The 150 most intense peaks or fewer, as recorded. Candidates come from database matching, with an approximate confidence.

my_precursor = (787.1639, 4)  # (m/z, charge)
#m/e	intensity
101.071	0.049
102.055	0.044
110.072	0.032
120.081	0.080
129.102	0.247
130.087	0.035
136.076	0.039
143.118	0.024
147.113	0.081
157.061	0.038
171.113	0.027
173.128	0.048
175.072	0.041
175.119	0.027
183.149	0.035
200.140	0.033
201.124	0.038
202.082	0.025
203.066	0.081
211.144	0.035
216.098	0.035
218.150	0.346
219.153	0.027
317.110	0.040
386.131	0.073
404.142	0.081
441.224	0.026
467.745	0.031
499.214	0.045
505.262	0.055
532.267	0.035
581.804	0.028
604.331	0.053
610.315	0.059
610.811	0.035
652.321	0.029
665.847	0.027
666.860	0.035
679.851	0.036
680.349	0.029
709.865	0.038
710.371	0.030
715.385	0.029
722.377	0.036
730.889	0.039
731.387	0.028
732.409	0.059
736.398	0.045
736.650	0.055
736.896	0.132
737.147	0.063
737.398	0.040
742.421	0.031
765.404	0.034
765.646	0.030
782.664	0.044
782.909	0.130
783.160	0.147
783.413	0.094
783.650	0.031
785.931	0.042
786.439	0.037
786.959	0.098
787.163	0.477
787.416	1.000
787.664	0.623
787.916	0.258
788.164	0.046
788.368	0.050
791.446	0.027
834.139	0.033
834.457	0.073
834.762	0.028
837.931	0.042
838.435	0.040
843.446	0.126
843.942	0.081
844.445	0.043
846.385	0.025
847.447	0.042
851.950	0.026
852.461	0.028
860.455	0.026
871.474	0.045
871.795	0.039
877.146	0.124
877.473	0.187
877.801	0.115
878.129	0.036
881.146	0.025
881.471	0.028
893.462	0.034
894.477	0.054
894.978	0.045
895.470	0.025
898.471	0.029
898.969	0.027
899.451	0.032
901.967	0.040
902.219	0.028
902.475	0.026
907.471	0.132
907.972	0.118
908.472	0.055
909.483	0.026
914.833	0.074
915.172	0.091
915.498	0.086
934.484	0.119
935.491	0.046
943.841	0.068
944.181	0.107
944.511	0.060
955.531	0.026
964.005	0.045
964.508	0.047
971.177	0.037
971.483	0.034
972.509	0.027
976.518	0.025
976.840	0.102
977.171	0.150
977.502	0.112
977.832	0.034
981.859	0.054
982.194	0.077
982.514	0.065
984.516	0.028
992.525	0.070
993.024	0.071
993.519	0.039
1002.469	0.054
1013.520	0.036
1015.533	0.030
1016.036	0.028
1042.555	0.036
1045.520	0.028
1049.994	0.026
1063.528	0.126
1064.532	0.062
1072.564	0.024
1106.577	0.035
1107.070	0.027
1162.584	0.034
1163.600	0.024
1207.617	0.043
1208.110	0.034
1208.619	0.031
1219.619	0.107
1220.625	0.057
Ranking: {"SDNSIEEKVRSIIVDQLGVESDKVTADAK": "99%"}
Elemental formula: C132H225N37O51; Theoretical neutral mass: 3144.6150 Da; Explained intensity: 81%; Bonds covered: 21 of 28; Protein match: Acyl carrier protein (acpP, B2UQS2); Protein positions: 2-30; Taxon: Akkermansia muciniphila; Neutral mass: 3144.626 Da; Order taken from the database: E7-V9, R10-I12, V14-D15, T25-D27
Ions assigned:
- immonium Q, 101.071
- immonium E, 102.055
- y1-H2O, 129.102
- y1-NH3, 130.087
- int LG-CO, 143.118
- y1, 147.113
- int LG, 171.113
- a2, 175.072
- y2-H2O, 200.140
- y2-NH3, 201.124
- int NS, 202.082
- b2, 203.066
- y2, 218.150
- y2 isotope, 219.153
- b3, 317.110
- b4-H2O, 386.131
- b4, 404.142
- y9^2+, 467.745
- b5-H2O, 499.214
- y5, 505.262
- y10^2+, 532.267
- y11^2+, 581.804
- y6, 604.331
- y12^2+, 610.315
- y12^2+ isotope, 610.811
- y13^2+, 666.860
- b12^2+, 679.851
- b12^2+ isotope, 680.349
- y20^3+, 715.385
- y14-NH3^2+, 722.377
- y14^2+, 730.889
- y14^2+ isotope, 731.387
- b13^2+, 736.398
- y27^4+, 736.650
- y27^4+ isotope, 736.896
- y27^4+ 2nd isotope, 737.147
- y27^4+ 3rd isotope, 737.398
- y28^4+, 765.404
- p-H2O^4+, 782.664
- p-NH3^4+, 782.909
- p-NH3^4+ isotope, 783.160
- p-NH3^4+ 2nd isotope, 783.413
- p^4+, 787.163
- p^4+ isotope, 787.416
- p^4+ 2nd isotope, 787.664
- p^4+ 3rd isotope, 787.916
- y23^3+, 834.139
- y16^2+, 837.931
- y16^2+ isotope, 838.435
- b15^2+, 843.446
- b15^2+ isotope, 843.942
- b15^2+ 2nd isotope, 844.445
- y8, 847.447
- y24^3+, 877.146
- y24^3+ isotope, 877.473
- y24^3+ 2nd isotope, 877.801
- y24^3+ 3rd isotope, 878.129
- b24^3+, 881.146
- y17^2+, 894.477
- y17^2+ isotope, 894.978
- b16-H2O^2+, 898.471
- b16-H2O^2+ isotope, 898.969
- b16^2+, 907.471
- b16^2+ isotope, 907.972
- b16^2+ 2nd isotope, 908.472
- y25^3+, 914.833
- y25^3+ isotope, 915.172
- y9, 934.484
- y9 isotope, 935.491
- y26^3+, 943.841
- y26^3+ isotope, 944.181
- y26^3+ 2nd isotope, 944.511
- b17^2+, 964.005
- b17^2+ isotope, 964.508
- b27^3+, 976.840
- b27^3+ isotope, 977.171
- b27^3+ 2nd isotope, 977.502
- b27^3+ 3rd isotope, 977.832
- y27^3+, 981.859
- y27^3+ isotope, 982.194
- b18^2+, 992.525
- b18^2+ isotope, 993.024
- b18^2+ 2nd isotope, 993.519
- b9, 1002.469
- y10-H2O, 1045.520
- y10, 1063.528
- y10 isotope, 1064.532
- y20^2+, 1072.564
- b20^2+, 1106.577
- b20^2+ isotope, 1107.070
- y11, 1162.584
- b22^2+, 1207.617
- b22^2+ isotope, 1208.110
- b22^2+ 2nd isotope, 1208.619
- y12, 1219.619
- y12 isotope, 1220.625

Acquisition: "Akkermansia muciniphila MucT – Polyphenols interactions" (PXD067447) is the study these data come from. The analysed material came from Akkermansia muciniphila ATCC BAA-835. The protease here was trypsin. Acquisition: HCD on Orbitrap Exploris 480.